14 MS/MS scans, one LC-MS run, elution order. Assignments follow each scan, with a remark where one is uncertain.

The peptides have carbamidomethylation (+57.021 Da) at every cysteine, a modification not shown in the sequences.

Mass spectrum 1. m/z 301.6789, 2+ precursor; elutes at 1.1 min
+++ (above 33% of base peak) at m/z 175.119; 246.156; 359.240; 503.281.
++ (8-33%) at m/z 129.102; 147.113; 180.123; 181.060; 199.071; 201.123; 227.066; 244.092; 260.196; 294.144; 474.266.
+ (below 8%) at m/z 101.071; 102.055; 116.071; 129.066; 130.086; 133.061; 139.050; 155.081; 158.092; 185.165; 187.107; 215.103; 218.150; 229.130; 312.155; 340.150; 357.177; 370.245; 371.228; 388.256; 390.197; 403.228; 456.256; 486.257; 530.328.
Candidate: unknown

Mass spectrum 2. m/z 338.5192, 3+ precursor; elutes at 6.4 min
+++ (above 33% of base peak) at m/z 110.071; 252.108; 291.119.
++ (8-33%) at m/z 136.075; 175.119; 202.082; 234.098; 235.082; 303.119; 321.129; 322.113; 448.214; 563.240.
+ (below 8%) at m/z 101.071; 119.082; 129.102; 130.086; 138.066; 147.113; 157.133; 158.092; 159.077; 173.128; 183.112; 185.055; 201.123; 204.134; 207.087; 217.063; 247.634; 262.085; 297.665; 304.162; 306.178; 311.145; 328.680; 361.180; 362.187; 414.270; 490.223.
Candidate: unassigned

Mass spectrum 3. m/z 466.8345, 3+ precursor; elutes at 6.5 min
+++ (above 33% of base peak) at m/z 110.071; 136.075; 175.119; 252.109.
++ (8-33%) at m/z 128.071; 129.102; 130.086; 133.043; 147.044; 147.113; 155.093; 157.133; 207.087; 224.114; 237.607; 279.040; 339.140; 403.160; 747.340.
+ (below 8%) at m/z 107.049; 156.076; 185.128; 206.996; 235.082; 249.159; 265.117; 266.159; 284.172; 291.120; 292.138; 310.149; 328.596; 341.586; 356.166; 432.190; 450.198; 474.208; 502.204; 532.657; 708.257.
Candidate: unassigned

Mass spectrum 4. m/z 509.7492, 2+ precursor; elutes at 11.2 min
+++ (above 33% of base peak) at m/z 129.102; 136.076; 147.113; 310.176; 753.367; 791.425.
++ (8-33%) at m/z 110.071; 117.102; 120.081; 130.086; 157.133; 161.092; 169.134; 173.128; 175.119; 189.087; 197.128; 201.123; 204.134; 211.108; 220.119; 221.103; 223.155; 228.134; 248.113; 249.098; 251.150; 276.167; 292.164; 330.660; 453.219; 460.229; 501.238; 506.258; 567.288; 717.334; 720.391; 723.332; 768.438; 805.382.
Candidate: TSLGPNGMNK 70%; QHWATYGR 10%
Identified fragments under the best match: y1 147.113, y6++ 330.660, y7 717.334, b2 189.087, y1-H2O 129.102, y1-NH3 130.086, a2 161.092, precursor-NH3++ 501.238

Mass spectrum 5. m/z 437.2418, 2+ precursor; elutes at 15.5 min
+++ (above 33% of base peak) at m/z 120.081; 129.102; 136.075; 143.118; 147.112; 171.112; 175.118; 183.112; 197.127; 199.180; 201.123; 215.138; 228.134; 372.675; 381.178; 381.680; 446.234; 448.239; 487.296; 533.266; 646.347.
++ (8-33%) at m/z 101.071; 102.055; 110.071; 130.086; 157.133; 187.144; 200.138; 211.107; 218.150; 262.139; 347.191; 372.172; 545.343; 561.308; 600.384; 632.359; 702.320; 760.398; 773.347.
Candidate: LNISAAER 95%
Identified fragments: y1 175.118, y4 446.234, y5 533.266, y6 646.347, y7 760.398, b2 228.134, b2-NH3 211.107, a2 200.138, immonium E 102.055

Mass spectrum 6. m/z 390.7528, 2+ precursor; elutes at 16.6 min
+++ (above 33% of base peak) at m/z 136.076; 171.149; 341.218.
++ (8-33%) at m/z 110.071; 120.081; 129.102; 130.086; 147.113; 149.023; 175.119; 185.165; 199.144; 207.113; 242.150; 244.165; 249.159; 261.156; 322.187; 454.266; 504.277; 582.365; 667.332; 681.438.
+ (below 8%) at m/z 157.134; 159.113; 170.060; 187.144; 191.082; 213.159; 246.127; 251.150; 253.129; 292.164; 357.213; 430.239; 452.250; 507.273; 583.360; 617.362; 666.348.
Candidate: VVLQPPK 85%
Identified fragments: y1 147.113, y2 244.165, y3 341.218, y5 582.365, b2 199.144, y1-H2O 129.102, y1-NH3 130.086, y4-NH3 452.250, b6-NH3 617.362, a2 171.149, internal VL-CO 185.165, internal VL 213.159, internal LQ 242.150

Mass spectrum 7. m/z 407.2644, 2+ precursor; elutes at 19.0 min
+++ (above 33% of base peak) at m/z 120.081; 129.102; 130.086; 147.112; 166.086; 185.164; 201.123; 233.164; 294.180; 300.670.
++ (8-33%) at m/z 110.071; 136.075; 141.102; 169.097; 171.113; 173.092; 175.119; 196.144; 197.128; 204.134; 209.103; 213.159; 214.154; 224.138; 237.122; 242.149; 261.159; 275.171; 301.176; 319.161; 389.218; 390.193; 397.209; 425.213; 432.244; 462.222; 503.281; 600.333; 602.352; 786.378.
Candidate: none found

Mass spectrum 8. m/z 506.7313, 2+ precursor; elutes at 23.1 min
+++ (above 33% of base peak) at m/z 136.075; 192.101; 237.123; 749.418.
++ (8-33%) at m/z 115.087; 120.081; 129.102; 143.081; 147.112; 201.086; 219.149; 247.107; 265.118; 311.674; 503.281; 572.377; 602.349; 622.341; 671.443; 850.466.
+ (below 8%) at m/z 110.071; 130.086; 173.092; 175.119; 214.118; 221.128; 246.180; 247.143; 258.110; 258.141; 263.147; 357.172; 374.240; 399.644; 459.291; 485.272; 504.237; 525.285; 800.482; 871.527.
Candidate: unassigned
Seems to contain ions of: YTFVEQVK, 2+, precursor 507.27. Ions: y1 147.112, y2 246.180, b2 265.118, y3 374.240, y4 503.281, y5 602.349, y6 749.418, y7 850.466

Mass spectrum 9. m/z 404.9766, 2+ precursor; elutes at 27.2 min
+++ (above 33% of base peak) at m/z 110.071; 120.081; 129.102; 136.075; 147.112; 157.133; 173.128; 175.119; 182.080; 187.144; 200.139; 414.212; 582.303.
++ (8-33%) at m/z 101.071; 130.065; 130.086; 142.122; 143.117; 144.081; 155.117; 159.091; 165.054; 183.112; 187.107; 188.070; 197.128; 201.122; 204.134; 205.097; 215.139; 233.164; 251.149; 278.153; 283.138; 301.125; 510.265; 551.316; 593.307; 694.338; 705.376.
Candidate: unassigned

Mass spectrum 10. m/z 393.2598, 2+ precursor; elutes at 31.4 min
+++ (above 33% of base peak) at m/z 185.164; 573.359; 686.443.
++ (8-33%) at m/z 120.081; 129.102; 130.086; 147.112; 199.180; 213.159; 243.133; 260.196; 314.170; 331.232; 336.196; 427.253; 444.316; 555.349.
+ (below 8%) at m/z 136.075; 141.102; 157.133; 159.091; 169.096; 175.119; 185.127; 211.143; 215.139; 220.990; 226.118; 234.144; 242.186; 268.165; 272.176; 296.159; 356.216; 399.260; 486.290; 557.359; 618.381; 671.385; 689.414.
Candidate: VLELALK 95%
Identified fragments: y1 147.112, y2 260.196, y3 331.232, y4 444.316, y5 573.359, y6 686.443, b2 213.159, y1-H2O 129.102, y1-NH3 130.086, y2-H2O 242.186, y5-H2O 555.349, a2 185.164, internal LA-CO 157.133, internal LA 185.127, internal LE-CO 215.139, internal LE 243.133, internal ELA-H2O 296.159, internal ELA 314.170, internal LEL 356.216, internal LELA 427.253

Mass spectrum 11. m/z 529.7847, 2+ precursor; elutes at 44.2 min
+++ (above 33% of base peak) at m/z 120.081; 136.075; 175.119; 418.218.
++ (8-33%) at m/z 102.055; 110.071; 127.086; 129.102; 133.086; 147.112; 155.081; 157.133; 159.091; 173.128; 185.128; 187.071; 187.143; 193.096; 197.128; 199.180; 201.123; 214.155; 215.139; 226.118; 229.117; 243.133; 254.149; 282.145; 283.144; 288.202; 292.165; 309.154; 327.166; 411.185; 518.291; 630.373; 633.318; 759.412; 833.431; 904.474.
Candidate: EGLEVLGWR 90%
Identified fragments: y1 175.119, y3 418.218, y5 630.373, y6 759.412, b2 187.071, b3-H2O 282.145, b4-H2O 411.185, a1 102.055, immonium W 159.091

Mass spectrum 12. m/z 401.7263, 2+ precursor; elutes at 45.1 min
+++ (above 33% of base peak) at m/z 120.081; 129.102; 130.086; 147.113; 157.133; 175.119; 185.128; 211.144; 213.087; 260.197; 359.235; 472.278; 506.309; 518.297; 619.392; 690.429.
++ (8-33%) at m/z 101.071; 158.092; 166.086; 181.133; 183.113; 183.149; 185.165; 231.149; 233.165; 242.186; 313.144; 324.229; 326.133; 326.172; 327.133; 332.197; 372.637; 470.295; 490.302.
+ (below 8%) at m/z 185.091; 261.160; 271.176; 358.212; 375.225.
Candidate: no confident match

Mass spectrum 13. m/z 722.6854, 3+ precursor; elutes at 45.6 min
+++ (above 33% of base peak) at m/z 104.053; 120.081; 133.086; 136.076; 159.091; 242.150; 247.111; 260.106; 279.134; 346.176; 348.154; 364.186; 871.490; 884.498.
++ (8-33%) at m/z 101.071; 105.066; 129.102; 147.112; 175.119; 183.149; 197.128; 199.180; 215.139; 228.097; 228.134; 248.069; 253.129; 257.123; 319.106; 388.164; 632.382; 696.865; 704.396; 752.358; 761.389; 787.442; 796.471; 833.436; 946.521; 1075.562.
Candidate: KQEPYNEAVNQLYEAVDR 40%
Identified fragments: y1 175.119, y6 752.358, b2-H2O++ 120.081, immonium Q 101.071, immonium Y 136.076

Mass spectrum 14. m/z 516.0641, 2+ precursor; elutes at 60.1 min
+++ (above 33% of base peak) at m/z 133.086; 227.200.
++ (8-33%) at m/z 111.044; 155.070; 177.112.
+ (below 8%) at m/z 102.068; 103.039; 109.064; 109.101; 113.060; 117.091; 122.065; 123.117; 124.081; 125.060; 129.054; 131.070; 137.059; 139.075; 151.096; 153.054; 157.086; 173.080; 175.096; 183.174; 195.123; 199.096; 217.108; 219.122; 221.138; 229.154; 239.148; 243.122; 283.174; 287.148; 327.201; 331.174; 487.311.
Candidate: unknown

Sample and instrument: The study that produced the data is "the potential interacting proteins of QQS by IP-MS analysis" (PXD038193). The analysed material came from Arabidopsis thaliana. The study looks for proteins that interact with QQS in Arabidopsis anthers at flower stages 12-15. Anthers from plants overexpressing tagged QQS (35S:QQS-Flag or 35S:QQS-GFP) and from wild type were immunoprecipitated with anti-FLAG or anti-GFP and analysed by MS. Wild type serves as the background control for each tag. Recorded for this sample: material: anthers; time: flower stage 12-15; genotype: wild type; extract: anti-FLAG immunoprecipitation. Enzyme used for proteolysis: trypsin. Mass spectrometer LTQ, fragmentation HCD.